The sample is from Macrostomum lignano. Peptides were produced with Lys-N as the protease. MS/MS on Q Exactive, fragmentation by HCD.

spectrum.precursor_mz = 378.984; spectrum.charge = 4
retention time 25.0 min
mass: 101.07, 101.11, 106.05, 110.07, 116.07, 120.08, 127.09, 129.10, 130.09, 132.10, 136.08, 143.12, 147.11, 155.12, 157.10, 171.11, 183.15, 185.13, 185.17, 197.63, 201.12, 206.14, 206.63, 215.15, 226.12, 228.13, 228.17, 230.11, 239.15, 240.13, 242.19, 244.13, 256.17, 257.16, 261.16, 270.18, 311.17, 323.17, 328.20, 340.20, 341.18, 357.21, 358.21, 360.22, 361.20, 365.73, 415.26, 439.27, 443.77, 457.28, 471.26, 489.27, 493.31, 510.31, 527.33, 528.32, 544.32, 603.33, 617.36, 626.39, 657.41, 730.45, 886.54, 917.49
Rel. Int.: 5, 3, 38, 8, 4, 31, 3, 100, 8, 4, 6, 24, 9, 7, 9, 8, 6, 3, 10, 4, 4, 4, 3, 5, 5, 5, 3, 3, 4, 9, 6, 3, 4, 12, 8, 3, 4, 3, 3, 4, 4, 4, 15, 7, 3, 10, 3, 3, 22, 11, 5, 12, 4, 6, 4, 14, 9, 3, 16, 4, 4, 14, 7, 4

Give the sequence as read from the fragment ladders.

Since the precursor at m/z 378.984 has charge 4+, its neutral mass is 1511.907 Da.

y ladder, starting at 19.018 for water plus a proton, read from the C-terminus:
y1 147.11: +128.09 = K
y2 261.16: +114.05 = N
y3 360.22: +99.06 = V
y4 489.27: +129.05 = E
y5 617.36: +128.09 = K
y6 730.45: +113.09 = L/I
y(n) 886.54: +156.09 = possibly R, or G + V (order not shown)
Mass difference, last y ion to MH+: 626.37 = an unresolved gap

b-ion series, N-terminus onward, starting at 1.007 (a proton):
b2 257.16: +256.15 = possibly K + Q (order not shown)
b3 358.21: +101.05 = T
b4 457.28: +99.07 = V
b5 528.32: +71.04 = A

From b 528.32, y 886.54 and the neutral mass: 99.06 = V

So far the sequence reads [gap 256.15]TVAV[gap 156.09]LKEVNK, with masses in place of the unread parts. Any L could be I.

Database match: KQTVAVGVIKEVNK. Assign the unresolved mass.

The gap of 256.15 is KQ, calculated 256.154.
The gap of 156.09 is GV, calculated 156.090.
The whole peptide comes to 1511.904 Da, against 1511.907 measured.

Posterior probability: 99%
Labelled peaks: 147.11 (y_1+ +K), 261.16 (y_2+ +N), 360.22 (y_3+ +V), 489.27 (y_4+ +E), 617.36 (y_5+ +K), 730.45 (y_6+ +I), 365.73 (y_6++), 415.26 (y_7++ +V), 886.54 (y_8+ +G), 443.77 (y_8++), 257.16 (b_2+ +KQ), 358.21 (b_3+ +T), 457.28 (b_4+ +V), 528.32 (b_5+ +A), 129.10 (y_1-H2O+), 130.09 (y_1-NH3+), 244.13 (y_2-NH3+), 471.26 (y_4-H2O+), 357.21 (y_6-NH3++), 239.15 (b_2-H2O+), 240.13 (b_2-NH3+), 340.20 (b_3-H2O+), 341.18 (b_3-NH3+), 439.27 (b_4-H2O+), 510.31 (b_5-H2O+), 101.11 (a_1+), 228.13 (int. AVG), 256.17 (int. VGV), 270.18 (int. VAV), 101.07 (imm. Q)